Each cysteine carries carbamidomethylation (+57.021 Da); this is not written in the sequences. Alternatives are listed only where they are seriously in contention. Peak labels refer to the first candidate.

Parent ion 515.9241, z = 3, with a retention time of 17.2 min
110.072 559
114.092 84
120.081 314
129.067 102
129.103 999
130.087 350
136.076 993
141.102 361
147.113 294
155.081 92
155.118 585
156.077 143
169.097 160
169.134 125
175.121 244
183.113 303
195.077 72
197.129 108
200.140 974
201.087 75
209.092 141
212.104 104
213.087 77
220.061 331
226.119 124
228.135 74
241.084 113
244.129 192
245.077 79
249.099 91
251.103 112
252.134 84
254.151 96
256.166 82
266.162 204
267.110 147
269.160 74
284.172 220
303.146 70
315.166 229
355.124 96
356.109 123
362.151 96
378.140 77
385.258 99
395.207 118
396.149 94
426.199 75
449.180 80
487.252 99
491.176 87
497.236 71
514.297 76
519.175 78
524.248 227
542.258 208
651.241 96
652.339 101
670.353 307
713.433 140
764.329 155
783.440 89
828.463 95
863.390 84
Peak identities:
imm H	110.072
y1-H2O	129.103
y1-NH3	130.087
imm Y	136.076
y1	147.113
a2	200.140
b2	228.135
y2-H2O	266.162
y2	284.172
int(EEH-H2O)	378.140
y3-H2O	395.207
int(EEH)	396.149
y4-H2O	524.248
y4	542.258
y5-H2O	652.339
y5	670.353
y6	783.440
Putative peptide: NIQEDYIKEEHK
Posterior probability: 99%
Modified residues: none
Explained intensity: 48%
Protein: 26S protease regulatory subunit 6B, putative (PF3D7_0413600, Q8I1V1)
Protein positions: 28-39
Taxon: Plasmodium falciparum
Observed mass: 1544.750 Da
Cleavage: one end was not made by the enzyme

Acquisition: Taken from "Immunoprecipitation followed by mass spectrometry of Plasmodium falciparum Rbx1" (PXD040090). Species of origin: Plasmodium falciparum 3D7. Recorded for this sample: genotype: episomal PfRbx1-myc expression; treatment: Myc-Trap immunoprecipitation; extract: anti-Myc immunoprecipitate eluate. Digestion of the proteins employed trypsin. Recorded with HCD fragmentation (instrument: Q Exactive HF).